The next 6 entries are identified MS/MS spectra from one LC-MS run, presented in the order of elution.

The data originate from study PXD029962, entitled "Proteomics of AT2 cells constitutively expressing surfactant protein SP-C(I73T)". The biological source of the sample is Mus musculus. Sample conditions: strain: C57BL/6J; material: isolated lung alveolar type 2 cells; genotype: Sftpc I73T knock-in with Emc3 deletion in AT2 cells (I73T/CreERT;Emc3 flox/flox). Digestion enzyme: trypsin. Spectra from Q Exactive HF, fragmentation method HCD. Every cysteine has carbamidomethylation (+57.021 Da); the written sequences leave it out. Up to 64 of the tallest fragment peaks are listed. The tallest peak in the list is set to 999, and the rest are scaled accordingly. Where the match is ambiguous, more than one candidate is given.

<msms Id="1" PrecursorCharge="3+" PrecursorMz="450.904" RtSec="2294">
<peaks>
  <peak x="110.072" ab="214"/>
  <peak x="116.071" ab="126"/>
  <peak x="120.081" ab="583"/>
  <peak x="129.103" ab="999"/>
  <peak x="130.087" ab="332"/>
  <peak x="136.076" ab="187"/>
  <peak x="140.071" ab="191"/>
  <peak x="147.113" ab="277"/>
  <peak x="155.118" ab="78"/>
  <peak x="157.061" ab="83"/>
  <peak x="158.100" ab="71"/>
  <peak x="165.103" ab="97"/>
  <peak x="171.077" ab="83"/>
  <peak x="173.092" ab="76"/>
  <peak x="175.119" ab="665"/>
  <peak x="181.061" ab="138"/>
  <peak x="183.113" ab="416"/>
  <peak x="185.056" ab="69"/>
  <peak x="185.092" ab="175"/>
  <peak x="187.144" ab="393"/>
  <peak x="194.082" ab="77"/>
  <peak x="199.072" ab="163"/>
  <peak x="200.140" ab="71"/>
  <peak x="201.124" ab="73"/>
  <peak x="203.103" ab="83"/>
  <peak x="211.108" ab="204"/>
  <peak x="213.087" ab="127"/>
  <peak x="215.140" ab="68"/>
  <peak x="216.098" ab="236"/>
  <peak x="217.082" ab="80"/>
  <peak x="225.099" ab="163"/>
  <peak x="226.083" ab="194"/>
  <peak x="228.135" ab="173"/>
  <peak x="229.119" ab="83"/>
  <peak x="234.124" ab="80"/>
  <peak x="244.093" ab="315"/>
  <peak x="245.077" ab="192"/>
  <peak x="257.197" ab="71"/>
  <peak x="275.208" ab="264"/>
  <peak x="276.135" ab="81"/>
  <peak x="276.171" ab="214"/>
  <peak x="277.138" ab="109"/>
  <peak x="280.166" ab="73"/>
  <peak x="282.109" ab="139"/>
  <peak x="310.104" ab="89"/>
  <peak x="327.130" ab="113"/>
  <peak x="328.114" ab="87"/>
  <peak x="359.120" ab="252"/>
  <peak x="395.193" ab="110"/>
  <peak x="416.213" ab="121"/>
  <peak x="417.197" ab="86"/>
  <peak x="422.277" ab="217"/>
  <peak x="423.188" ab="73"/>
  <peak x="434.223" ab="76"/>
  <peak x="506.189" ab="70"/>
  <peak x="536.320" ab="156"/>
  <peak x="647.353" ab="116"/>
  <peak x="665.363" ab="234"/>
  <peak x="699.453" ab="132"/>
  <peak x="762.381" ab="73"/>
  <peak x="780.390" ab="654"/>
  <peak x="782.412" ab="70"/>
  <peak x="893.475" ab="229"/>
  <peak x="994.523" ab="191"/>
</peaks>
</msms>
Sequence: LNETLDENFKK
Probability correct: 99%
Modified residues: none
Intensity explained: 44%
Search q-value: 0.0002
Precursor neutral mass: 1349.690 Da
Residues the ladder does not order: L1-N2
Matched peaks: immonium F at 120.08; y1-H2O at 129.10; y1-NH3 at 130.09; y1 at 147.11; a2 at 200.14; b2-NH3 at 211.11; b2 at 228.14; y2-H2O at 257.20; y2 at 275.21; DEN internal at 359.12; y3 at 422.28; DENF internal at 506.19; y4 at 536.32; y5-H2O at 647.35; y5 at 665.36; y6-H2O at 762.38; y6 at 780.39; y7 at 893.48; y8 at 994.52

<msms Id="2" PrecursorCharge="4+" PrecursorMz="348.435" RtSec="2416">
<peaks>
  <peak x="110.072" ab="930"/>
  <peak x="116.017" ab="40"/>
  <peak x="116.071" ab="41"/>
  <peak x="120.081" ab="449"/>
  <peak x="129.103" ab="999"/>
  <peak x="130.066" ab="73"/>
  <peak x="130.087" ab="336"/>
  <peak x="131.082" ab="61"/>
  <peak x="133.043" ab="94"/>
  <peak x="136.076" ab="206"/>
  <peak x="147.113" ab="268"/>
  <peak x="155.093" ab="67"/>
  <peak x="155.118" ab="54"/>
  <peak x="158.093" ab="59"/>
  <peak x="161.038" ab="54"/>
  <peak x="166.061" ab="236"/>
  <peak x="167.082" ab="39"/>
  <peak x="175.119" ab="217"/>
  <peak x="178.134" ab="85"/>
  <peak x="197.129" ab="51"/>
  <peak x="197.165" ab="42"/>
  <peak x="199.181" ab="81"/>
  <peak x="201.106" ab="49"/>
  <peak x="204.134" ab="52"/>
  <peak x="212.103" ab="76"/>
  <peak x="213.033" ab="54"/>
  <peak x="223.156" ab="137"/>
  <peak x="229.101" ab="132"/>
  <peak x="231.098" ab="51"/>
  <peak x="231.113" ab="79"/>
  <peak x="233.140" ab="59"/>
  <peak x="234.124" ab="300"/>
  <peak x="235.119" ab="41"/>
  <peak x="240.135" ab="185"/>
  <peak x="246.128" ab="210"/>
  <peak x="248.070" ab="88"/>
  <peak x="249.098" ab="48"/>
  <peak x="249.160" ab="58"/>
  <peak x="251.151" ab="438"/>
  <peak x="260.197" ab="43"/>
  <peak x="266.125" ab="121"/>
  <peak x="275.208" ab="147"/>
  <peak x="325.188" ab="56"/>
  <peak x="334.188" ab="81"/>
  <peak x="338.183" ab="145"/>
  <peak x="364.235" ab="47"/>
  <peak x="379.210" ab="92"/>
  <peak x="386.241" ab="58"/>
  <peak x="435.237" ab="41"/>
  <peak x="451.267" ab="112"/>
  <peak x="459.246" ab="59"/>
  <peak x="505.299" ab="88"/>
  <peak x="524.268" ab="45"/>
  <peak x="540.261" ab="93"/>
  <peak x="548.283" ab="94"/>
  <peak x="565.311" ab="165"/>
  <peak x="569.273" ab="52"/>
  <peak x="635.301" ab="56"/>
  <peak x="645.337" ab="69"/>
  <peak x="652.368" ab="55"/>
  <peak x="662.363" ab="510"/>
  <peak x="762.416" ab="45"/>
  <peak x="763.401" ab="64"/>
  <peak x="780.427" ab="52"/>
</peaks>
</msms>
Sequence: SCLLHQFTEKK
Probability correct: 99%
Modified residues: only the fixed ones
Intensity explained: 44%
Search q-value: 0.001
Precursor neutral mass: 1389.711 Da
Residues the ladder does not order: T8-E9
Matched peaks: immonium H at 110.07; immonium F at 120.08; y1-H2O at 129.10; y1-NH3 at 130.09; immonium C(cam) at 133.04; y1 at 147.11; b2 at 248.07; y2 at 275.21; LLH internal at 364.24; LHQ internal at 379.21; y3-H2O at 386.24; y10(3+) at 435.24; y7(2+) at 459.25; y4 at 505.30; CLLH internal at 524.27; y5 at 652.37; y6-H2O at 762.42; y6-NH3 at 763.40; y6 at 780.43

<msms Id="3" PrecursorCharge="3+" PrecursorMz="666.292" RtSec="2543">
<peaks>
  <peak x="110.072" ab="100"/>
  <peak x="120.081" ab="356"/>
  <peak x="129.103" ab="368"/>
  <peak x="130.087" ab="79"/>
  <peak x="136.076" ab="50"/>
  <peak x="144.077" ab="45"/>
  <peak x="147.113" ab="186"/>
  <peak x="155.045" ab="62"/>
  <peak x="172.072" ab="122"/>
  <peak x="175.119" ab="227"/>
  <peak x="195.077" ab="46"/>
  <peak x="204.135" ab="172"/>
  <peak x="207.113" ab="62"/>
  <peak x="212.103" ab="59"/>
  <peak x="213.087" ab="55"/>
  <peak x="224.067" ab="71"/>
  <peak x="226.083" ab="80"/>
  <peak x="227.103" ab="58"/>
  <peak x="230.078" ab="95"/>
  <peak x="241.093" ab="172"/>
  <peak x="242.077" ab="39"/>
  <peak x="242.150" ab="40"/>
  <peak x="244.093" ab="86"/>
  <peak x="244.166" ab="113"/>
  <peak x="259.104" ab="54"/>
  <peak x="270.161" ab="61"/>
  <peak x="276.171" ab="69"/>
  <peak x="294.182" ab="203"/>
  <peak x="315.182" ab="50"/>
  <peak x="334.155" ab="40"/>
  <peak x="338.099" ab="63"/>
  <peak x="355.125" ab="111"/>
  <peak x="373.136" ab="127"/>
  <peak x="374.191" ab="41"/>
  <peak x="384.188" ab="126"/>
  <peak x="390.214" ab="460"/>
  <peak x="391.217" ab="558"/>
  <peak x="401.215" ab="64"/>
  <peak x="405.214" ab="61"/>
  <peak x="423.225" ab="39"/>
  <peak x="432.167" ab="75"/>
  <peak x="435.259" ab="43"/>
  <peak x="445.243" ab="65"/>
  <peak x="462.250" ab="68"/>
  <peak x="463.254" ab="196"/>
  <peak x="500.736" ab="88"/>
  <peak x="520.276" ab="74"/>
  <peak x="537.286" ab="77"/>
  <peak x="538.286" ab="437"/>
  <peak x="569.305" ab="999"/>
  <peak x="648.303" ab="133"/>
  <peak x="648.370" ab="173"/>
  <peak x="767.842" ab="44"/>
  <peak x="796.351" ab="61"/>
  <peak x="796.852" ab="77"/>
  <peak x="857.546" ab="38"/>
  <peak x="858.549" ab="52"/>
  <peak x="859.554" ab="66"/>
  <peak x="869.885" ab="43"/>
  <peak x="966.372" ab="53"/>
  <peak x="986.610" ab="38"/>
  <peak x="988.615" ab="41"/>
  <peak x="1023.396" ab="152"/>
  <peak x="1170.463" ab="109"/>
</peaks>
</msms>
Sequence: NGSFGGTFNDCRDPAPER
Probability correct: 90%
Modified residues: only the fixed ones
Intensity explained: 33%
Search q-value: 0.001
Precursor neutral mass: 1995.854 Da
Residues the ladder does not order: N1-G2, G6-D10, C11-D13, P14-A15, P16-E17
Matched peaks: immonium F at 120.08; a2 at 144.08; b2-NH3 at 155.05; b2 at 172.07; y1 at 175.12; b3-H2O at 241.09; b3-NH3 at 242.08; b3 at 259.10; y6-NH3(2+) at 334.16; y3-NH3 at 384.19; y3 at 401.22; DCR internal at 432.17; y8(2+) at 500.74; y5 at 569.31; y13(2+) at 767.84; y14(2+) at 796.35; y14(2+) iso1 at 796.85; y15(2+) at 869.89

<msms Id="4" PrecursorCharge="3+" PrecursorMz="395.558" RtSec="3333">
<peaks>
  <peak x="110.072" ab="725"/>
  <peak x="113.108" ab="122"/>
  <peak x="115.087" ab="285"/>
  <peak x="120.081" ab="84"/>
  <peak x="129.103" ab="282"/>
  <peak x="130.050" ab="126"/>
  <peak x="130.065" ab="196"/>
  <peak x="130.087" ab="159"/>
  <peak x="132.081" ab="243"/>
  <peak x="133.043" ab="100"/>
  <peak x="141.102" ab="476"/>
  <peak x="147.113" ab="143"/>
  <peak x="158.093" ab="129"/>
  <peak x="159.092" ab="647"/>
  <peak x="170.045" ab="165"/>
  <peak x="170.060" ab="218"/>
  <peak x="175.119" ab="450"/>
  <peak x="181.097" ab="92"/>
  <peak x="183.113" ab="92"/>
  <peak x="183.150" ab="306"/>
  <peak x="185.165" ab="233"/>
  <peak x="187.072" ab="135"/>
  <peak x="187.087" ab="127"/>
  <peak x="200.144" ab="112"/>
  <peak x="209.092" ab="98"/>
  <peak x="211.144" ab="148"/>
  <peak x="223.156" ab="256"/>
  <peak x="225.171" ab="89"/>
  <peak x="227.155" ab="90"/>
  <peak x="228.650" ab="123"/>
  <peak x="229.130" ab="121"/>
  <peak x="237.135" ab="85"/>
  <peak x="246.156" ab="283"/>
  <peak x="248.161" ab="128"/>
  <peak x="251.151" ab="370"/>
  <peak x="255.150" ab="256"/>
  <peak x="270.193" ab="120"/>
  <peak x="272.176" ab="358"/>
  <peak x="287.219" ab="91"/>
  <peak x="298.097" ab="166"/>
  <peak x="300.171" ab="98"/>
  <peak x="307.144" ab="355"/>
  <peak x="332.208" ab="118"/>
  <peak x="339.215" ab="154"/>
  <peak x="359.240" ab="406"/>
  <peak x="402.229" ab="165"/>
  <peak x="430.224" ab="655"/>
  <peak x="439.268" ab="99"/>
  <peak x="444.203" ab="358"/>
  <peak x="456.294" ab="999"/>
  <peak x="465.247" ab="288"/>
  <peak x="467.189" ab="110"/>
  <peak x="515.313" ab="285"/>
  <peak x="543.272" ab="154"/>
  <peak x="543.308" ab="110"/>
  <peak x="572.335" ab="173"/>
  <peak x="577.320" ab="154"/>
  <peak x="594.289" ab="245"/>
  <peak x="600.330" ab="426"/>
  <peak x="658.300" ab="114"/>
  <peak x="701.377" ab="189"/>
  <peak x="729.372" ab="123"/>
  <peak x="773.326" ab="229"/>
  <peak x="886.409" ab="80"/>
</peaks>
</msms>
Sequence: RLCLGEPLAR
Probability correct: 99%
Modified residues: only the fixed ones
Intensity explained: 34%
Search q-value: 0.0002
Precursor neutral mass: 1183.652 Da
Residues the ladder does not order: R1-L2
Matched peaks: immonium C(cam) at 133.04; y1-NH3 at 158.09; y1 at 175.12; y4(2+) at 228.65; y2-NH3 at 229.13; y2 at 246.16; b2 at 270.19; y3 at 359.24; a3 at 402.23; b3 at 430.22; y4-NH3 at 439.27; y4 at 456.29; a4 at 515.31; b4 at 543.31; a5 at 572.34; b5 at 600.33; a6 at 701.38; b6 at 729.37

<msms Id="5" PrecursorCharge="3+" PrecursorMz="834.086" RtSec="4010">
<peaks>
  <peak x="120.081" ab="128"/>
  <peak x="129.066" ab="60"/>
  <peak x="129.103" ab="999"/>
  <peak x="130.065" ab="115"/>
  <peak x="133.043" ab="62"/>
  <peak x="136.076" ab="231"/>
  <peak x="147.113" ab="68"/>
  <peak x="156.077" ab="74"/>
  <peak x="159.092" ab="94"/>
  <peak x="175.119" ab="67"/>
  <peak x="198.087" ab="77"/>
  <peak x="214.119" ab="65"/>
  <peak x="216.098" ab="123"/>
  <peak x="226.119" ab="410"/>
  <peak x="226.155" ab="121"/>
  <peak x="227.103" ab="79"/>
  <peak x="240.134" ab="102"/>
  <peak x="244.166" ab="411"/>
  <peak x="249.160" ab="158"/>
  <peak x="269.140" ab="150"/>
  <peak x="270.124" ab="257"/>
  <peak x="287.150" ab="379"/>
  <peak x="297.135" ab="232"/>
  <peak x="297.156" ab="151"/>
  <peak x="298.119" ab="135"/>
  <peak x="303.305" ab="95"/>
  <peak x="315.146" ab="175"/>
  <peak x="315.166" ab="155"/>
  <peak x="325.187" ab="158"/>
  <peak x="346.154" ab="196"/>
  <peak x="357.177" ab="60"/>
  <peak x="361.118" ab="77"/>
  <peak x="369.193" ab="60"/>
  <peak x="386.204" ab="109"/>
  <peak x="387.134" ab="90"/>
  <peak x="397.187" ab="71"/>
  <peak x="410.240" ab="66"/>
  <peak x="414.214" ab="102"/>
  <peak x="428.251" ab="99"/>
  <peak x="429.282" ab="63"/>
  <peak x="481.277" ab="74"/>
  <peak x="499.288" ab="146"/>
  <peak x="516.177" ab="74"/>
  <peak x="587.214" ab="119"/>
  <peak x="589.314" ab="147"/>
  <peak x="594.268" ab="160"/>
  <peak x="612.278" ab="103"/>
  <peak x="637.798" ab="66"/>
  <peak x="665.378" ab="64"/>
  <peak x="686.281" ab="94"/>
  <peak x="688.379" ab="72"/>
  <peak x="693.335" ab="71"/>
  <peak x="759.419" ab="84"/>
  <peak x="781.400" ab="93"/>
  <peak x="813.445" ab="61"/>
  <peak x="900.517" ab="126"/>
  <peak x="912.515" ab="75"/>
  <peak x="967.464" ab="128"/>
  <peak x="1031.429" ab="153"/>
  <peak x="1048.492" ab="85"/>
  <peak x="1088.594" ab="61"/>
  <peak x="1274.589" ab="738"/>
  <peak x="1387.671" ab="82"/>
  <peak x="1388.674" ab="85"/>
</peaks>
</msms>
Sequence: QWVNTVAGEKLPECEAVCGKPK
Probability correct: 99%
Modified residues: only the fixed ones
Intensity explained: 63%
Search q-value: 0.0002
Precursor neutral mass: 2499.236 Da
Residues the ladder does not order: Q1-W2, N4-K10, P12-E13, C14-E15, G19-K20
Matched peaks: y1-H2O at 129.10; immonium C(cam) at 133.04; y1 at 147.11; immonium W at 159.09; y2-H2O at 226.16; y2 at 244.17; a2 at 287.15; b2-H2O at 297.14; VNT-H2O internal at 297.16; b2-NH3 at 298.12; b2 at 315.15; VNT internal at 315.17; CGK internal at 346.15; VAGE internal at 357.18; CEA internal at 361.12; NTVA internal at 386.20; PEC internal at 387.13; b3-NH3 at 397.19; b3 at 414.21; GEKL internal at 428.25; y4 at 429.28; PECE internal at 516.18; PECEA internal at 587.21; y5 at 589.31; b5-NH3 at 612.28; y11(2+) at 637.80; PECEAV internal at 686.28; y6 at 688.38; y7 at 759.42; b7-H2O at 781.40; b9-H2O at 967.46; y9 at 1048.49; y11 at 1274.59; y12 at 1387.67; y12 iso1 at 1388.67

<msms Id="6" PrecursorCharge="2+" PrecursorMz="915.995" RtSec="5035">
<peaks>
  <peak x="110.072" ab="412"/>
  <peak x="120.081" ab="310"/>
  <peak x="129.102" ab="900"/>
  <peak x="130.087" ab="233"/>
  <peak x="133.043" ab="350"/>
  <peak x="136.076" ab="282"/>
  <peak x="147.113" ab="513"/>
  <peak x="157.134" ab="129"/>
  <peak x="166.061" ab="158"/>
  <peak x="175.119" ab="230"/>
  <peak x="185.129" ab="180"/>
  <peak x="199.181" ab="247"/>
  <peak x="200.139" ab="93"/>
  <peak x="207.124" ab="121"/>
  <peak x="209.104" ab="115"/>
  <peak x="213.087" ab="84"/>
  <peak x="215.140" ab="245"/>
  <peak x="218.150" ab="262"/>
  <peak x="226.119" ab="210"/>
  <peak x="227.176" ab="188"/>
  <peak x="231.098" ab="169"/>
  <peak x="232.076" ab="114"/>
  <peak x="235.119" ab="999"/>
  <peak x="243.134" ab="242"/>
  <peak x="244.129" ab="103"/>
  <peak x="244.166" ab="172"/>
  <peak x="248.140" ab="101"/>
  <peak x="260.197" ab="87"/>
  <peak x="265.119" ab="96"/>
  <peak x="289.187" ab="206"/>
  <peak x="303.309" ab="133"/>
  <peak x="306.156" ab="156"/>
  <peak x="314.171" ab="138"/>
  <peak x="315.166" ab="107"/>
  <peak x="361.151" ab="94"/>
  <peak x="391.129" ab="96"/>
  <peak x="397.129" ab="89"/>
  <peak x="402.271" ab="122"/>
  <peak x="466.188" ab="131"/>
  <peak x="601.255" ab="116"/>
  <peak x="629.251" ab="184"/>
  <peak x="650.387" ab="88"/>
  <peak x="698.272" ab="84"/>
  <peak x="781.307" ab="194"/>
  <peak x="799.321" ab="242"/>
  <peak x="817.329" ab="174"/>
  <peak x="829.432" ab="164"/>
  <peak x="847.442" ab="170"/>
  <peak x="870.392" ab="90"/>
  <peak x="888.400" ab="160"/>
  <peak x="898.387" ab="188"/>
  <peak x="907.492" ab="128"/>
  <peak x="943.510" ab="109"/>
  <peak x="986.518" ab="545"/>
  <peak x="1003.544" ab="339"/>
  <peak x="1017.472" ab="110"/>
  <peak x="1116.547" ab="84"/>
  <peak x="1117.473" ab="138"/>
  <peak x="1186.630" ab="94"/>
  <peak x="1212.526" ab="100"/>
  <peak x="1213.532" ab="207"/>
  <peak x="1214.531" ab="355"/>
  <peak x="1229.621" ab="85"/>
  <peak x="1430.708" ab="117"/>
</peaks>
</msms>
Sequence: QFQAERQEVLAELAAK
Probability correct: 90%
Modified residues: none
Intensity explained: 23%
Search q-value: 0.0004
Precursor neutral mass: 1829.975 Da
Residues the ladder does not order: Q1-E8, A11-E12
Matched peaks: immonium F at 120.08; y1-H2O at 129.10; y1-NH3 at 130.09; y1 at 147.11; y2-H2O at 200.14; y2 at 218.15; a2 at 248.14; y3 at 289.19; y4 at 402.27; b8 at 1017.47; b9 at 1116.55; b10 at 1229.62